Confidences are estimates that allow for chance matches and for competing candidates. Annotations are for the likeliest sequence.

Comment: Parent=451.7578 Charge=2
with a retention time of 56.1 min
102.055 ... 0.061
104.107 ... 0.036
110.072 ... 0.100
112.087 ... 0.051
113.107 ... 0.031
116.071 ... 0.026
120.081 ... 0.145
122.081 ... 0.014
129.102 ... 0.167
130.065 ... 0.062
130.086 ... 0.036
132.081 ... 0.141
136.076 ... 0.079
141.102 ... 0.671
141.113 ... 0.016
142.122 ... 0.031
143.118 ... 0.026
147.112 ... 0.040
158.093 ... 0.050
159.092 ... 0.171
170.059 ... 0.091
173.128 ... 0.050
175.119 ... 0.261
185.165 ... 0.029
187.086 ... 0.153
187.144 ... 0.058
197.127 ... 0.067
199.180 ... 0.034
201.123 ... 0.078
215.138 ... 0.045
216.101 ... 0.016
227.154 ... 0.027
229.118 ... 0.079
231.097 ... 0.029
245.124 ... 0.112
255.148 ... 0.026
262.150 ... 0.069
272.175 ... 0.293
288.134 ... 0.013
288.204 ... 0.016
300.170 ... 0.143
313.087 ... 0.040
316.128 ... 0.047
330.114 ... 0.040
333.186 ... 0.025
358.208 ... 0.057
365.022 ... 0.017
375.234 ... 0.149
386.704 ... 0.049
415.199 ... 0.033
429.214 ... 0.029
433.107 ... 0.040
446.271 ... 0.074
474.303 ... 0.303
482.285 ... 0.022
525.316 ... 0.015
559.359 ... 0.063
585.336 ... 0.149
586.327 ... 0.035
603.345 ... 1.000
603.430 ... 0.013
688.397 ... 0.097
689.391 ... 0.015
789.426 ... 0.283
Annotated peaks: {"E immonium": 102.055, "R-NH3 immonium": 112.087, "y_1-NH3": 158.093, "W immonium": 159.092, "int. IS-CO": 173.128, "y_1": 175.119, "int. IS": 201.123, "int. EV": 229.118, "y_2-NH3": 245.124, "y_2": 262.150, "a_2": 272.175, "int. WE-CO": 288.134, "b_2": 300.170, "int. WE": 316.128, "y_3-NH3": 358.208, "y_3": 375.234, "y_6-NH3^2+": 386.704, "int. WEV": 415.199, "b_3": 429.214, "y_4": 474.303, "y_5-H2O": 585.336, "y_5": 603.345, "y_6": 789.426}
Putative peptide: LWEVISR (prob. 0.99)
PTMs: none
Elemental formula: C42H67N11O11
Calculated monoisotopic mass: 901.5022 Da
Mass error: -1.2 ppm
Cleavages seen: 6 of 6
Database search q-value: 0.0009
Precursor neutral mass: 901.501 Da

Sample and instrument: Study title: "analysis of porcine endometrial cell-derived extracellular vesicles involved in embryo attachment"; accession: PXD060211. The sample originates from Sus scrofa domesticus. Experimental condition: strain: primary endometrial cells; material: extracellular vesicles from cell culture medium; medium: DMEM without fetal bovine serum. Proteolytic enzyme: trypsin. Acquisition was done on Q Exactive.